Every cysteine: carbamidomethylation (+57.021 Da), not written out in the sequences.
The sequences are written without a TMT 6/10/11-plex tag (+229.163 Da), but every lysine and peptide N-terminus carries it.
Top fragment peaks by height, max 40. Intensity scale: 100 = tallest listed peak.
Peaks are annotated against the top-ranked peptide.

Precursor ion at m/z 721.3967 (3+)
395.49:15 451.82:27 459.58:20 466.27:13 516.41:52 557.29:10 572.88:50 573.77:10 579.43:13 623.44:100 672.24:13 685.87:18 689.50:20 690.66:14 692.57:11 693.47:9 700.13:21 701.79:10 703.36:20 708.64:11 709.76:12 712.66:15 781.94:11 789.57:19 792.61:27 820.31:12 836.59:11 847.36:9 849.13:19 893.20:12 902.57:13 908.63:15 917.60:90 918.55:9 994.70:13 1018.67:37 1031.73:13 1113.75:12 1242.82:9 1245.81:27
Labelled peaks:
466.27,y3 +QYR
579.43,y4 +I
692.57,y5 +I
917.60,y7 +PQ
459.58,y7(2+)
1018.67,y8 +T
789.57,b5
1031.73,b7 +LE
516.41,b7(2+)
572.88,b8(2+) +L
1245.81,b9 +T
623.44,b9(2+)
672.24,b10(2+) +P
792.61,b12(2+) +QI
849.13,b13(2+) +I
994.70,b15(2+) +QY
902.57,b6 or y15(2+)
918.55,y7 M+1
Possible identities:
- ESPM[+15.9949]VLELTPQIIQYR: 0.99
Modifications: oxidation on M4; Share of listed intensity explained: 64%; Cleavages seen: 9 of 15; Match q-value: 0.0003; Neutral mass: 2161.168 Da

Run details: The analysed material came from Mus musculus. Sample conditions: strain: Diversity Outbred; material: heart; mixed in run: 10 mice of ages 6, 12 and 18 months, both sexes. Digestion protease: trypsin. Instrument: Orbitrap Fusion, CID. Expect fragment mass errors of up to 0.5 m/z.